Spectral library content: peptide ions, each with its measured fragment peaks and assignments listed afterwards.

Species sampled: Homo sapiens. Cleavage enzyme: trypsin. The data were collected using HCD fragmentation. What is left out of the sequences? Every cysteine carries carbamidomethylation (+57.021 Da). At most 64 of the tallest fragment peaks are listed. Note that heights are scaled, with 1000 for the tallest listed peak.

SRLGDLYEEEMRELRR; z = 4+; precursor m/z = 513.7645
102.055 94 Imm-E
112.087 43 Imm-R-NH3
115.087 34
119.050 41
120.081 96
136.076 1000 Imm-Y
157.108 40 y1-H2O
175.119 403 y1
222.656 488 y3++
227.114 110 b2-NH3
244.141 58 b2
249.160 28
265.116 29
286.140 30 internal LGD
287.501 52 y6+++
307.685 110
330.515 38 y7+++
373.529 89 y8+++
389.217 30
410.540 36
414.247 34 b4
416.544 72 y9+++
422.236 33 y6-NH3++
430.748 70 y6++
431.255 26
457.288 42
470.898 146 y10+++
481.740 28
486.760 38 y7-NH3++
492.230 27
495.269 68 y7++
508.593 59 y11+++
509.261 100 prec-H2O++++
509.510 45 prec-NH3++++
529.273 908 b5
546.263 47
550.785 71 y8-H2O++
551.280 124 y8-NH3++
559.790 199 y8++
585.291 32
594.295 65
606.301 30
606.796 64
614.356 29
615.305 150 y9-H2O++
615.803 210 y9-NH3++
624.312 409 y9++
627.792 33
632.647 33
633.317 27
639.298 58
642.356 502 b6
675.826 34
696.838 29 y10-H2O++
697.332 81 y10-NH3++
705.843 195 y10++
740.348 34 b12++
777.427 33 a7
789.409 40
790.872 57
804.869 68 b13++
805.413 104 b7
934.461 29 b8
1073.506 27
Estimated confidence: very strong

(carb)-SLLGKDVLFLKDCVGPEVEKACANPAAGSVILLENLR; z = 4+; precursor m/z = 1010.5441
120.081 125 Imm-F
129.102 378
140.440 87
169.097 132 internal PA
175.119 128 y1
186.123 160 internal GK
199.673 90
201.123 113
226.118 364 b2-H2O
232.075 122 internal AC
240.134 127 internal PAA
244.128 249 b2
357.213 325 b3
373.979 90
402.245 141 y3
406.086 84
409.955 84
531.288 194 y4
544.886 92
644.372 426 y5
677.405 121
686.896 84 b12++
687.398 173
730.714 119
756.429 151 b7
757.456 531 y6
773.458 138
808.338 87
826.505 118
870.542 690 y7
891.461 143
923.314 133
949.519 207
952.821 156
953.526 138
957.990 88 b17++
967.178 86
969.611 217 y8
973.580 95
1016.578 129 b9
1033.341 149
1056.493 92
1056.646 188 y9
1113.656 917 y10
1173.212 113
1176.627 125
1184.698 686 y11
1237.671 117
1251.136 120
1255.742 191 y12
1323.177 138
1344.204 92 b24++
1344.678 142
1352.789 1000 y13
1392.712 120 b25++
1456.255 144
1466.842 228 y14
1537.890 123 y15
1697.919 84 y16
1698.889 135
1760.097 91
1768.946 90 y17
1781.841 116
1970.910 135
Estimated confidence: very strong

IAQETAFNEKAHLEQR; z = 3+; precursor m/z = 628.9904
101.071 756 Imm-Q
102.055 197 Imm-E
110.071 360 Imm-H
116.071 107
120.081 355 Imm-F
129.102 916
136.075 176
147.113 173
157.133 840 a2
170.060 129
175.118 309 y1
183.076 126
185.128 674 b2
200.102 360 internal AQ
213.086 161
226.082 134 internal NE-H2O
230.112 123 internal QE-CO
241.082 104
242.149 153
244.093 107 internal NE
244.165 315
258.108 225 internal QE
272.171 193
274.124 112
303.177 548 y2
313.186 250 b3
329.146 103 internal AQE
342.127 131
370.206 232
395.158 111
413.164 148
432.217 259 y3
483.294 107
545.302 402 y4
555.612 96
555.939 196
561.611 575
561.944 998
562.792 316 y9++
565.290 122
636.326 565 y10++
645.297 101
671.846 549 y11++
682.362 568 y5
713.859 121 y12-NH3++
722.369 1000 y12++
753.398 599 y6
760.383 97
777.884 306 y13-H2O++
786.890 920 y13++
833.400 149
841.914 233 y14-H2O++
842.408 875 y14-NH3++
850.916 378 y14++
868.915 187
877.439 95 y15-H2O++
877.927 129 y15-NH3++
881.492 296 y7
886.439 842 y15++
1004.473 96 b9
1010.543 146 y8
1040.503 95
1124.581 292 y9
1271.661 157
Estimated confidence: very strong